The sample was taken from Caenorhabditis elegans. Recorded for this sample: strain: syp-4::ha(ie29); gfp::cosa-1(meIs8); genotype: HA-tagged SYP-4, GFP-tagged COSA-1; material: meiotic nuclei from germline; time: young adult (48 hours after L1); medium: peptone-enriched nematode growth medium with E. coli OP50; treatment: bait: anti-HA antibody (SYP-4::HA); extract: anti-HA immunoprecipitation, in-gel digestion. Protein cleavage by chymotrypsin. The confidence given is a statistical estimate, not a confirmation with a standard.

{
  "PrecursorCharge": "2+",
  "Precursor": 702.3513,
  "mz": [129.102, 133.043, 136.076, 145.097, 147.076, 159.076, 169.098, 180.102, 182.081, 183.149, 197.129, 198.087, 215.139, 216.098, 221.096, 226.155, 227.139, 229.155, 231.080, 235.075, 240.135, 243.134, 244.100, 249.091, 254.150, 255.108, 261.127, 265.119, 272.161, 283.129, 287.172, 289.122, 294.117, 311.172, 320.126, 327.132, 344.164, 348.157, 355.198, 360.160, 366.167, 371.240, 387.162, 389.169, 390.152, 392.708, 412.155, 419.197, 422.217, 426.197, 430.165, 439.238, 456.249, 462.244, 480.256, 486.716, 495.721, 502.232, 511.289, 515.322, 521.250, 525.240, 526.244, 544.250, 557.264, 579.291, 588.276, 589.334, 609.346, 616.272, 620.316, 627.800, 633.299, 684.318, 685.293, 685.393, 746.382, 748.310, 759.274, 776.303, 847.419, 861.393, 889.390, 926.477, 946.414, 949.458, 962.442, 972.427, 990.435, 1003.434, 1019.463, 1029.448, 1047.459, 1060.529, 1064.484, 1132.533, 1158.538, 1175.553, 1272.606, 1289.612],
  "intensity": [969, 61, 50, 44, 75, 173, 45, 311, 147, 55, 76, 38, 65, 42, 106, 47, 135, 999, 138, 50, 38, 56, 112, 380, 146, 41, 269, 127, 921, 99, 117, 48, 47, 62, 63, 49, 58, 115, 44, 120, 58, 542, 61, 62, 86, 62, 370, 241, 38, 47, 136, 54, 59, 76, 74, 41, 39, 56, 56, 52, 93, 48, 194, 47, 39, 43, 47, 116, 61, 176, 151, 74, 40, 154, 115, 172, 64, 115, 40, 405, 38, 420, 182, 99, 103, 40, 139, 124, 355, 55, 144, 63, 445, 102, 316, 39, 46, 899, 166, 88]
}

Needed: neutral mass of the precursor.
From (m/z − 1.00728) × 2 we get 1402.688 Da.

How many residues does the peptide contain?
Residue count: 13.

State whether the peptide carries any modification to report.
Yes: carbamidomethylation on C7.

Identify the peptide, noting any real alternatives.
DRDASAC[Carbamidomethyl]ITGKPI (prob. 99%)

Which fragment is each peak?
mz,ion
229.155,y2
515.322,y5
387.162,b3
616.272,b6
776.303,b7
889.390,b8
990.435,b9
495.721,b9 2+
1047.459,b10
1175.553,b11
588.276,b11 2+
1272.606,b12
255.108,b2-NH3
759.274,b7-NH3
972.427,b9-H2O
486.716,b9-H2O 2+
1029.448,b10-H2O
627.800,b12-H2O 2+
748.310,a7
861.393,a8
962.442,a9
1019.463,a10
254.150,internal ITG-H2O
272.161,internal ITG
287.172,internal TGK
133.043,C(cam) immonium

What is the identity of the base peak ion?
Peak at m/z 229.155, assigned y2: the last 2 residues (PI), charge 1+.